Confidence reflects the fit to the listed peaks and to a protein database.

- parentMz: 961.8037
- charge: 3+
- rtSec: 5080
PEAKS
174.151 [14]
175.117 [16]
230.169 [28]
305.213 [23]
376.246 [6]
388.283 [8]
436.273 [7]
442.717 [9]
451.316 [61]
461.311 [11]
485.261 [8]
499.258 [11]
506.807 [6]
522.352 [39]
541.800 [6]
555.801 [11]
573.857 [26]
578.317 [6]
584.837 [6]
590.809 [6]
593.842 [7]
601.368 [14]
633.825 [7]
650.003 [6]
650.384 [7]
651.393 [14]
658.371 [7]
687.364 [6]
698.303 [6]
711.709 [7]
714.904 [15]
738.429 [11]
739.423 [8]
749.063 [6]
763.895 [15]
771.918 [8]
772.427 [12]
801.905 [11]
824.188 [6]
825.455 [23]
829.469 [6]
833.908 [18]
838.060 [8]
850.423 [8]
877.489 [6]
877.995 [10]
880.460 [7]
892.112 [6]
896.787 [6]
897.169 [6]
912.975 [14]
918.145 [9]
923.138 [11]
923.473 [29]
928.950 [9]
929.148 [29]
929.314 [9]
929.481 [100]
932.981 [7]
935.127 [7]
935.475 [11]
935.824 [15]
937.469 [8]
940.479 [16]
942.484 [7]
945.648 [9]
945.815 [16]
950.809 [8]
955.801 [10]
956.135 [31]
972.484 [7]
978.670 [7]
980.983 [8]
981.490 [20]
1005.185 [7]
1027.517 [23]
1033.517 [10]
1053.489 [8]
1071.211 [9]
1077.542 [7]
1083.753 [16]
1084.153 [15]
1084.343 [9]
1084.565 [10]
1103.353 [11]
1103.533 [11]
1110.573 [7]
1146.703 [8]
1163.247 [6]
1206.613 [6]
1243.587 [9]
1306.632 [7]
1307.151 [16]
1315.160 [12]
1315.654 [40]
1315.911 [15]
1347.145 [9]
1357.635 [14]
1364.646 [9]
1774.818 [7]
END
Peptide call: (tmtpro)-RAS(ph)QGLLSSIENSESDSSEAK(tmtpro)
Confidence in the match: very strong, 99%
Molecular formula: C103[13C]14H198N29[15N]4O48P
Mass error: -9.1 ppm
Explained intensity: 38%
Bond coverage: 13 of 20
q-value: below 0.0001
Order not shown by the fragments: A2-G5, S8-E11, S13-E14
Ion assignments: 305.213 = tag ion, 442.717 = b5²⁺, 451.316 = y1, 461.311 = b1, 499.258 = b6²⁺, 506.807 = b7-H3PO4²⁺, 522.352 = y2, 555.801 = b7²⁺, 590.809 = b8-NH3²⁺, 593.842 = b9-H3PO4²⁺, 601.368 = b3-H3PO4, 633.825 = b9-H2O²⁺, 650.384 = b10-H3PO4²⁺, 651.393 = y3, 714.904 = b11-H3PO4²⁺, 738.429 = y4, 763.895 = b11²⁺, 771.918 = b12-H3PO4²⁺, 825.455 = y5, 923.473 = y6-NH3, 928.950 = b14²⁺, 929.148 = parent-H3PO4³⁺, 940.479 = y6, 955.801 = parent-H2O³⁺, 956.135 = parent-NH3³⁺, 972.484 = b15²⁺, 980.983 = b16-H3PO4²⁺, 1027.517 = y7, 1110.573 = b7, 1243.587 = y9, 1357.635 = y10

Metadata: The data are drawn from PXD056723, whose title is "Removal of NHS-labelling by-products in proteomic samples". Species listed for the study: Homo sapiens and Bos taurus. Recorded for this sample: strain: Expi293; material: cell line tryptic peptides; treatment: pooled quench conditions; extract: phosphopeptide enriched (Zr IMAC); pooled channels: Tris, hydroxylamine, methylamine quench. Enzyme used for proteolysis: trypsin. Spectra were acquired by HCD fragmentation; the instrument was Orbitrap Ascend.